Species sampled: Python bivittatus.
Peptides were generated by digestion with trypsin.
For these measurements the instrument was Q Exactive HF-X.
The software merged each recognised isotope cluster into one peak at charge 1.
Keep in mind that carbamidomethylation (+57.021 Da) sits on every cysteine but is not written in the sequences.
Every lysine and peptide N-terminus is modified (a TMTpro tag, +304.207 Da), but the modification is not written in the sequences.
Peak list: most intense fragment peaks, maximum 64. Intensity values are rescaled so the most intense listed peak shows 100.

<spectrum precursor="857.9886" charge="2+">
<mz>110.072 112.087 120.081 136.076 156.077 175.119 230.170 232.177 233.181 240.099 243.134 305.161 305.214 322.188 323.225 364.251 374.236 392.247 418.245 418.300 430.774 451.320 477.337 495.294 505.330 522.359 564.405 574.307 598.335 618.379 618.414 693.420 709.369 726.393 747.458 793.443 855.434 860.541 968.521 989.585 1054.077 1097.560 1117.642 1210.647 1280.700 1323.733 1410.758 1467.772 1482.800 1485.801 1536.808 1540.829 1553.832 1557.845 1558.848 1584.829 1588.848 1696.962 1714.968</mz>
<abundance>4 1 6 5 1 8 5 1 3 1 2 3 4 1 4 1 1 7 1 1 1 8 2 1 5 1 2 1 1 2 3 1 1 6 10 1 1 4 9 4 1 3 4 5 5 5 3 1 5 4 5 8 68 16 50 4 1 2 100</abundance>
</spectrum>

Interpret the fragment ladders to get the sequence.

Precursor m/z 857.9886 at 2+ works out to 1713.963 Da neutral mass.

y series, C-terminal residue first, counted from water plus a proton (19.018):
y1 175.119: +156.101 = R
y2 322.188: +147.069 = F
y4 598.335: +276.147 = perhaps L/I + Y (order unknown)
y5 726.393: +128.058 = Q
y6 855.434: +129.041 = E
y7 968.521: +113.087 = L/I
y8 1097.560: +129.039 = E
y9 1210.647: +113.087 = L/I
y10 1323.733: +113.086 = L/I
Step from the last y ion to MH+: 391.24 = S with the terminal +304.21

b series, N-terminal end first, starting from the mass of a proton (1.007):
b1 392.247: +391.240 = S with the terminal +304.21
b2 505.330: +113.083 = L/I
b3 618.414: +113.084 = L/I
b4 747.458: +129.044 = E
b5 860.541: +113.083 = L/I
b6 989.585: +129.044 = E
b7 1117.642: +128.057 = Q
b8 1280.700: +163.058 = Y
Last b -> MH+ - H2O (whole peptide): 416.26 = an open gap

Joining the ladders at b 1280.700 and y 322.188: 113.09 = L/I

So the match is SILELEQYIFR, and its mass works out to 1713.963 Da. These steps cannot tell L from I.

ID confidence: confident, 99%
Identified fragments: y1 (175.119); y2 (322.188); y4 (598.335); y5 (726.393); y6 (855.434); y7 (968.521); y8 (1097.560); y9 (1210.647); y10 (1323.733); b1 (392.247); b2 (505.330); b3 (618.414); b4 (747.458); b5 (860.541); b6 (989.585); b7 (1117.642); b8 (1280.700); y2-NH3 (305.161); y3-NH3 (418.245); y5-NH3 (709.369); a1 (364.251); a2 (477.337); precursor (1714.968); Imm-R-NH3 (112.087); Imm-F (120.081); Imm-Y (136.076); intact tag (305.214)